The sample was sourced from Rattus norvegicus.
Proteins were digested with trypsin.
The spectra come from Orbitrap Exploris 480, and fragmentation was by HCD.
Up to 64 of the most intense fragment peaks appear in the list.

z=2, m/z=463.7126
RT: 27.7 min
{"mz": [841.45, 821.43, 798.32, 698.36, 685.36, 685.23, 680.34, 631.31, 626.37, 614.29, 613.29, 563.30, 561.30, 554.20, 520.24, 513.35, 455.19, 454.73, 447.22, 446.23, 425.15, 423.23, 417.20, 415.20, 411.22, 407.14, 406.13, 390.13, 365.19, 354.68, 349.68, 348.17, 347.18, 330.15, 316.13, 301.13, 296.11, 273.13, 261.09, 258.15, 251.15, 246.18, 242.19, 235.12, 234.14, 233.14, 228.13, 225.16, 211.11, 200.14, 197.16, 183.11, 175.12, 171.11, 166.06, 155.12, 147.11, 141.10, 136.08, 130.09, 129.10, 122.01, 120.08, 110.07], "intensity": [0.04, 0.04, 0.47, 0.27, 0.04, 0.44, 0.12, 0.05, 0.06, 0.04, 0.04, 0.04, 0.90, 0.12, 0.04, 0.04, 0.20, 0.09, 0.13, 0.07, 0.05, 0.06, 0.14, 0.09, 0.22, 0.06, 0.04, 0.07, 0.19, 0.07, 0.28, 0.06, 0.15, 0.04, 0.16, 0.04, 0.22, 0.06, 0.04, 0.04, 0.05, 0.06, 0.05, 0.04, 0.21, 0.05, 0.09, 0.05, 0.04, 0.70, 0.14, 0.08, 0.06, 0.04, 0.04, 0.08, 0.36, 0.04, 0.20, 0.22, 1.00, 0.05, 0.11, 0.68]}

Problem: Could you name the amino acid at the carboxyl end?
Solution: Lysine, i.e. K.

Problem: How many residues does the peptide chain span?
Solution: It has 7 residues.

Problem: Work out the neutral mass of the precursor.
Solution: First m/z − 1.00728, then × 2: 925.411 Da.

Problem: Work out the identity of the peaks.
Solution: 129.10 [y1-H2O]; 798.32 [y6]; 685.23 [y5]; 147.11 [y1]; 296.11 [y2]; 130.09 [y1-NH3]; 554.20 [y4]; 390.13 [int MEE]; 407.14 [y3-H2O]; 225.16 [b2-NH3]; 425.15 [y3]; 631.31 [b5]; 242.19 [b2]; 614.29 [b5-NH3]

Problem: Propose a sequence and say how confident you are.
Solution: KLMEEC[Methylthio]K (99%)

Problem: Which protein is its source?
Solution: Vesicle-associated membrane protein-associated protein A (Vapa, Q9Z270), residues 174 to 180.

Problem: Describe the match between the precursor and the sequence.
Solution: The theoretical value, m/z 463.7108, yields a relative error of +3.8 ppm.

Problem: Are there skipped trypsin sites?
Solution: 1 left uncut: after K1.